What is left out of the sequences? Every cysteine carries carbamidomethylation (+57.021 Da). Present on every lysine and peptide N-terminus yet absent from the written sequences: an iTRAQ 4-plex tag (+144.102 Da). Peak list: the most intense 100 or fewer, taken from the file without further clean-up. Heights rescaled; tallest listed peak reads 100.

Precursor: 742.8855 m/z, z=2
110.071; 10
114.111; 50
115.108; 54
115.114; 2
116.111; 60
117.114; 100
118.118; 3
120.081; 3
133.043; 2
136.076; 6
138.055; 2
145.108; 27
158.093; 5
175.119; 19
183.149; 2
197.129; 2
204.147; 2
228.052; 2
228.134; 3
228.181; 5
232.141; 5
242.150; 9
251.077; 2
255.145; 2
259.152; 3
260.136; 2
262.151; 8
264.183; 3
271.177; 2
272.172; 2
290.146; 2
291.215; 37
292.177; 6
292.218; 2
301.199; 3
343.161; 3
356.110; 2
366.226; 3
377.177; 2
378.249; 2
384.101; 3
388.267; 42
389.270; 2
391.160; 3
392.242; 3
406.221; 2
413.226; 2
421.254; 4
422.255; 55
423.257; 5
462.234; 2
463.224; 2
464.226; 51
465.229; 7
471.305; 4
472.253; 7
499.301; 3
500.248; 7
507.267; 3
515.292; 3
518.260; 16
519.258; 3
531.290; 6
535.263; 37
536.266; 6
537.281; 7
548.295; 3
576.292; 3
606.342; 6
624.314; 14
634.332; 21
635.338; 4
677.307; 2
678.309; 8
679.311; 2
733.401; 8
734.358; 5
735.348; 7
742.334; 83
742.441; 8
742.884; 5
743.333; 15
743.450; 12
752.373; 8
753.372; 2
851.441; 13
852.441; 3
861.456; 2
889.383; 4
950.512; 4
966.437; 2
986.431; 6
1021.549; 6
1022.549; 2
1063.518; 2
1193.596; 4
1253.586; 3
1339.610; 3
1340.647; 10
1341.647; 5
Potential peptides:
- FGDAVVQSDMK	0.99
Theoretical neutral mass: 1483.7584 Da | Error: -1.3 ppm | Bonds covered: 9 of 10 | Neutral mass: 1483.756 Da
Assignments: 114.11 (reporter ion) | 115.11 (reporter ion) | 115.11 (reporter ion) | 116.11 (reporter ion) | 117.11 (reporter ion) | 118.12 (reporter ion iso1) | 120.08 (immonium F) | 145.11 (cleaved tag) | 228.13 (VQ internal) | 264.18 (a1) | 291.22 (y1) | 292.18 (b1) | 292.22 (y1 iso1) | 343.16 (GDAV internal) | 422.26 (y2) | 423.26 (y2 iso1) | 464.23 (b3) | 465.23 (b3 iso1) | 507.27 (a4) | 535.26 (b4) | 536.27 (b4 iso1) | 537.28 (y3) | 624.31 (y4) | 634.33 (b5) | 635.34 (b5 iso1) | 733.40 (b6) | 734.36 (y5-H2O) | 735.35 (y5-NH3) | 742.88 (precursor^2) | 752.37 (y5) | 753.37 (y5 iso1) | 851.44 (y6) | 852.44 (y6 iso1) | 861.46 (b7) | 950.51 (y7) | 1021.55 (y8) | 1022.55 (y8 iso1) | 1063.52 (b9) | 1193.60 (y10)

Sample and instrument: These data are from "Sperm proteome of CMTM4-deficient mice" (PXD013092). Source species: Mus musculus. The protein sample was treated with trypsin for digestion. MS/MS acquired on Q Exactive.